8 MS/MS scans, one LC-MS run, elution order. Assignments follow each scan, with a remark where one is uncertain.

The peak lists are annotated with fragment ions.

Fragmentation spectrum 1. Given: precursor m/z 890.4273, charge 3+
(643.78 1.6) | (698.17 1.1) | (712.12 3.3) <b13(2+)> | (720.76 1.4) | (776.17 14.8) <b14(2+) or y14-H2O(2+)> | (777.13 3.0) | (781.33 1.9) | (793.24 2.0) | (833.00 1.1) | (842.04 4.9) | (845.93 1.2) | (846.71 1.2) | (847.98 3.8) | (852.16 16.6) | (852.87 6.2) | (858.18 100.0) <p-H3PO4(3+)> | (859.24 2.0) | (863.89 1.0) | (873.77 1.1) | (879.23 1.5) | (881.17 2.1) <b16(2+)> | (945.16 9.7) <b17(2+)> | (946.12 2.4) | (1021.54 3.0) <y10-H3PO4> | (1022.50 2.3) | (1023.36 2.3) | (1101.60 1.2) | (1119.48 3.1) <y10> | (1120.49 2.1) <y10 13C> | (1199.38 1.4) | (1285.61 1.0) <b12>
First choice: (-17.03)-QGHREPVQGEIAHQPLQPTGPSS(+79.97)R
Chance of being right: 40%
Next best: (-17.03)-QGHREPVQGEIAHQPLQPTGPS(+79.97)SR (35%); (-17.03)-QGHREPVQGEIAHQPLQPT(+79.97)GPSSR (15%)
The fragments leave the site open.
Organism: Mus musculus
Observed mass: 2668.260 Da

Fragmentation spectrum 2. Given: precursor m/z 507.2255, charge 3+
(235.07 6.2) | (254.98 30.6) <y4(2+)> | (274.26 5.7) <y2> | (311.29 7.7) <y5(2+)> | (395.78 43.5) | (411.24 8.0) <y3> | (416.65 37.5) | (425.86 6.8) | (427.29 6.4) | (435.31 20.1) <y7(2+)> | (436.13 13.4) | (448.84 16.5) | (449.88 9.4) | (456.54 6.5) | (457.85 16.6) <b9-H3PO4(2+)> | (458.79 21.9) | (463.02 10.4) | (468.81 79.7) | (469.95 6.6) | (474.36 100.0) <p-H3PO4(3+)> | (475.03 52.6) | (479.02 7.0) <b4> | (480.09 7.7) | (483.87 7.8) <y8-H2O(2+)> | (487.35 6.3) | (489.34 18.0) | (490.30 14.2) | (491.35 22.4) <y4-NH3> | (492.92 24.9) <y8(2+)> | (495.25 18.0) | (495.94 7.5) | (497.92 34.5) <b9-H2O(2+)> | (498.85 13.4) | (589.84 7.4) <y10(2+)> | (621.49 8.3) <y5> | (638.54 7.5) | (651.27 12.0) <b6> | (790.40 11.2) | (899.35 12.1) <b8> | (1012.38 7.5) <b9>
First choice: SSS(+79.97)HGDTFLPHVR
Chance of being right: 60%
Next best: SS(+79.97)SHGDTFLPHVR (15%); S(+79.97)SSHGDTFLPHVR (15%)
The fragments leave the site open.
Organism: Mus musculus
Observed mass: 1518.655 Da

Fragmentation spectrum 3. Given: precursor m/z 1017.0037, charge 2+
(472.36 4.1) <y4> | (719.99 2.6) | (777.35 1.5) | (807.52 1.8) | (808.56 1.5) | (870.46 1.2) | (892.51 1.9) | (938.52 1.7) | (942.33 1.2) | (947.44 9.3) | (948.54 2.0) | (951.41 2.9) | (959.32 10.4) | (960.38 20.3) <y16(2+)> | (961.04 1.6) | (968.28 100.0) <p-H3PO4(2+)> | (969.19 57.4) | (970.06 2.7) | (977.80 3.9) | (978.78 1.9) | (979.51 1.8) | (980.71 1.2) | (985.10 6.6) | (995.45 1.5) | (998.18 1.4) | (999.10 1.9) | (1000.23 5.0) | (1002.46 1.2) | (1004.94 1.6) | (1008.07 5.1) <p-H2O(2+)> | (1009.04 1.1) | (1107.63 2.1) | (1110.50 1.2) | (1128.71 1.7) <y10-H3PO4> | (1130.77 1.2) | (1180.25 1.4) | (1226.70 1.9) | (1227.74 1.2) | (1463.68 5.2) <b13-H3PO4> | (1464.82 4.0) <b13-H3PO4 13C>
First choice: LHVVENDFVGRQS(+79.97)PVTR
Chance of being right: 90%
Precursor mass error: +1.8 ppm
Backbone bonds with an ion: 2 of 16
Organism: Mus musculus
Observed mass: 2031.993 Da

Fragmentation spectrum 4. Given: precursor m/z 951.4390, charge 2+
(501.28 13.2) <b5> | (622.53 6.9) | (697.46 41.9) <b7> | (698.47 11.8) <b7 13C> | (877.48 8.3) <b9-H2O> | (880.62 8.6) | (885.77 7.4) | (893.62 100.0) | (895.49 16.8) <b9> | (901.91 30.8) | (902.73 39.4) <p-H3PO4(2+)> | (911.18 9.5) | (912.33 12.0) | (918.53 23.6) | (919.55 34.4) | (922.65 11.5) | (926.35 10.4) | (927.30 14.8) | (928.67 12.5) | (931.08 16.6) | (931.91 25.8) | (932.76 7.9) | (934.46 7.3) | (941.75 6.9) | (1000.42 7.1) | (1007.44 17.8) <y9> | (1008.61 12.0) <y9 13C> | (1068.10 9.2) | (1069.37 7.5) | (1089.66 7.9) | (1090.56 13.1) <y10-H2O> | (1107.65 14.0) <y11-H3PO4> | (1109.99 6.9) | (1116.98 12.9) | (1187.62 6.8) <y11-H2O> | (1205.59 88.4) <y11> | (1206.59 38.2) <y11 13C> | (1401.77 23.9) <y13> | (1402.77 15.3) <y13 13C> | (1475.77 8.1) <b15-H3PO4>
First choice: AGEQDPVPTPAELTS(+79.97)PGR
Chance of being right: 75%
Next best: AGEQDPVPTPAELT(+79.97)SPGR (10%)
The fragments leave the site open.
Organism: Mus musculus
Observed mass: 1900.863 Da

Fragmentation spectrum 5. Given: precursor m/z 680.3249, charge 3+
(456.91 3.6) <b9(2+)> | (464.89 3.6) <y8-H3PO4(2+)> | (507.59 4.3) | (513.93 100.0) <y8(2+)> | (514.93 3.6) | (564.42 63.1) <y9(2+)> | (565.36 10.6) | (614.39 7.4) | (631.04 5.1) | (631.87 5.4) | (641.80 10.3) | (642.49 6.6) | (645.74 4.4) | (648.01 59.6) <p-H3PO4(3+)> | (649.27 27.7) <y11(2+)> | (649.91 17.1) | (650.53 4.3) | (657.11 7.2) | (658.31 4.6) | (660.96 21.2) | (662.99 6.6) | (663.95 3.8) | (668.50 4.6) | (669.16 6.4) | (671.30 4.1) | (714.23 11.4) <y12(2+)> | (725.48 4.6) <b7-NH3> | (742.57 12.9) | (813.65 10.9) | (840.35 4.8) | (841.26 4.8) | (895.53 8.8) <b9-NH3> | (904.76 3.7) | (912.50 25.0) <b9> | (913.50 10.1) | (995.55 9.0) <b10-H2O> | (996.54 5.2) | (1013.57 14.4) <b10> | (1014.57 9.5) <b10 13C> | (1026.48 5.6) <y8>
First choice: VNQSALEAVTPS(+79.97)PSFQQR
Chance of being right: 75%
Next best: VNQSALEAVTPSPS(+79.97)FQQR (15%)
The fragments leave the site open.
Organism: Mus musculus
Observed mass: 2037.953 Da

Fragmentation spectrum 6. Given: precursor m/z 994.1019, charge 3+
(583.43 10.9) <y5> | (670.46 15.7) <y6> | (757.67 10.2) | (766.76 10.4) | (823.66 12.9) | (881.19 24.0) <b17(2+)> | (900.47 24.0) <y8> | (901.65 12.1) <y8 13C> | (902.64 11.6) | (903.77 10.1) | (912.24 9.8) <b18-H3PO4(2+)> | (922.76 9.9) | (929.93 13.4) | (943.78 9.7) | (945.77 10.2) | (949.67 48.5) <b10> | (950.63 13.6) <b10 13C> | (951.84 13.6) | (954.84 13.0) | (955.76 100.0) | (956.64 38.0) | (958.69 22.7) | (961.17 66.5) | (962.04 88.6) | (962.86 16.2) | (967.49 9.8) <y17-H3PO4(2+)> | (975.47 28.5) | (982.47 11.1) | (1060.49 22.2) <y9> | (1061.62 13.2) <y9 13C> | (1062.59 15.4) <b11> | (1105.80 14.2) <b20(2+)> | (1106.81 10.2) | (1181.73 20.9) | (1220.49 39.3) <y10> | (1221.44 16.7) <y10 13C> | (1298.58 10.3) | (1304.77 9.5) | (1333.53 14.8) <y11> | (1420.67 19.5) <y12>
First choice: ATNHGVGQAILTS(+79.97)TESLC(+57.02)C(+57.02)ETSSFSDK
Chance of being right: 50%
Next best: ATNHGVGQAILT(+79.97)STESLC(+57.02)C(+57.02)ETSSFSDK (20%); ATNHGVGQAILTST(+79.97)ESLC(+57.02)C(+57.02)ETSSFSDK (10%); ATNHGVGQAILTSTES(+79.97)LC(+57.02)C(+57.02)ETSSFSDK (5%)
The fragments leave the site open.
Organism: Mus musculus
Observed mass: 2979.284 Da

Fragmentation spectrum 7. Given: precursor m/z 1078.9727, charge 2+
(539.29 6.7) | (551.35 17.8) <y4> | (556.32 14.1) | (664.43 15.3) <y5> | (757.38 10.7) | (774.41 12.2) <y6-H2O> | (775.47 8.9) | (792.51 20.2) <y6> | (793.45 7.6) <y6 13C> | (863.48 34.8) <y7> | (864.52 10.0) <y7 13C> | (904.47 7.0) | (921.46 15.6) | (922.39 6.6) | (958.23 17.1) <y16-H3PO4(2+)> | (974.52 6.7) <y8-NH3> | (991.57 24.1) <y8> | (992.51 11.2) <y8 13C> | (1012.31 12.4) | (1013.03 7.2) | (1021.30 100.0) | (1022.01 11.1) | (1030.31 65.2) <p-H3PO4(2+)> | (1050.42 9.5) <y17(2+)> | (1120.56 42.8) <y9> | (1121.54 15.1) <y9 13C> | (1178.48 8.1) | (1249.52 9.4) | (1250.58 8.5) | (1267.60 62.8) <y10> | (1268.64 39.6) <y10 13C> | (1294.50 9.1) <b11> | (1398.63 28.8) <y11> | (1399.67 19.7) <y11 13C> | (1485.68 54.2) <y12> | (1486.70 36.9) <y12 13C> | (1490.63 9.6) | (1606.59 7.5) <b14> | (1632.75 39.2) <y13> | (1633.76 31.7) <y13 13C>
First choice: GSS(+79.97)NVFSMFEQAQIQEFK
Chance of being right: 65%
Next best: GS(+79.97)SNVFSMFEQAQIQEFK (30%)
The fragments leave the site open.
Organism: Mus musculus
Observed mass: 2155.931 Da

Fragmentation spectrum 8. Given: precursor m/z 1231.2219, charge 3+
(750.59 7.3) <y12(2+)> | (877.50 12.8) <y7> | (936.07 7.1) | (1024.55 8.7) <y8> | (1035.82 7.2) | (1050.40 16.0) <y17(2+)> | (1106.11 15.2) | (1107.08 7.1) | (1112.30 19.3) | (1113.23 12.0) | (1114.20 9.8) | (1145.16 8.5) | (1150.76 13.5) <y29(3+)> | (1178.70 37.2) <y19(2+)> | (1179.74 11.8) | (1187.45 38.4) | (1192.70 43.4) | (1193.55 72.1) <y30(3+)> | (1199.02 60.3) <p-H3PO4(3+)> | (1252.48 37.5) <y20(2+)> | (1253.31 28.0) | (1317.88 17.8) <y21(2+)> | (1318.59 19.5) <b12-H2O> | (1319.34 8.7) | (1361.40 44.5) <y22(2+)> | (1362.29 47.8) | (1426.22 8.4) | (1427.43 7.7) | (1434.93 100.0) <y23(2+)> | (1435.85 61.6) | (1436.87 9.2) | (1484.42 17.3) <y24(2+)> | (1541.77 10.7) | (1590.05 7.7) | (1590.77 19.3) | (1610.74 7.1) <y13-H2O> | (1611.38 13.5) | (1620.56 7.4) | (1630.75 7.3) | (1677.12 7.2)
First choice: IEGGS(+79.97)SNVFSMFEQTQIQEFKEAFTIMDQNR
Chance of being right: 55%
Next best: IEGGSS(+79.97)NVFSMFEQTQIQEFKEAFTIMDQNR (35%)
The fragments leave the site open.
Organism: Mus musculus
Observed mass: 3690.644 Da

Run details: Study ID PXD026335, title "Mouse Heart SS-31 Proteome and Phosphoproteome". Taxonomy: Mus musculus. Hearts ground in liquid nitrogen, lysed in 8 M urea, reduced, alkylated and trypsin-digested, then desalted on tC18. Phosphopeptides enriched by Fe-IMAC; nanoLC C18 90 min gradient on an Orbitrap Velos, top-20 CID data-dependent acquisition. The sample: material: heart; extract: phosphopeptide enrichment (Fe-IMAC); method: LTQ Orbitrap Velos, CID ion trap MS/MS. Proteins were digested with trypsin. The method of fragmentation was CID. MS2 resolution: low (0.5 m/z tolerance).